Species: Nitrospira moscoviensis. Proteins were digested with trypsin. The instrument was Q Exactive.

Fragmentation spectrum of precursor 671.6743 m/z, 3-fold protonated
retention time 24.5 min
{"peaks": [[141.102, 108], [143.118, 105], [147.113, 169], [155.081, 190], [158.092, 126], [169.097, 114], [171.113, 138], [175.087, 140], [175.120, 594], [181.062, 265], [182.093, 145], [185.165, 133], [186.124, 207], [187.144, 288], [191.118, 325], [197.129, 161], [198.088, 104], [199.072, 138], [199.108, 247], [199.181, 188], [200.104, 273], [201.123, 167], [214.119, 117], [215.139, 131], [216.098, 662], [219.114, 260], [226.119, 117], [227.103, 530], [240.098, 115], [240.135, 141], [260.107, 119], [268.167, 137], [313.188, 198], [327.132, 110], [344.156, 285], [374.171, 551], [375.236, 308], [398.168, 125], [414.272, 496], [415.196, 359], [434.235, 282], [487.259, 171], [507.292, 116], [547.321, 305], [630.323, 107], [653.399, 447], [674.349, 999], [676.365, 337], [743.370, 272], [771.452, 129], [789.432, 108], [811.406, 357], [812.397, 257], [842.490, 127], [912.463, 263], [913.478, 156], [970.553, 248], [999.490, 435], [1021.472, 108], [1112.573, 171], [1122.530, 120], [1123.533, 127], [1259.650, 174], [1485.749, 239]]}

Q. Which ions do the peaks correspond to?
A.
y1 +R	175.120
y3 +VT	375.236
y6 +PSD	674.349
y7 +H	811.406
y8 +T	912.463
y9 +S	999.490
y10 +L	1112.573
y11 +F	1259.650
y11^2+	630.323
y13 +PE	1485.749
y13^2+	743.370
b2 +SQ	216.098
b3 +Q	344.156
b4 +A	415.196
y1-17	158.092
b2-18	198.088
b2-17	199.072
b3-17	327.132
b4-17	398.168
int. QAI	313.188
int. PEF	374.171
int. IPEF	487.259

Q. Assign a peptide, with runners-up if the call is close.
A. SQQAIPEFLSTHPSDVTR - confident

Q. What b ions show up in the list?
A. b2, b3 and b4.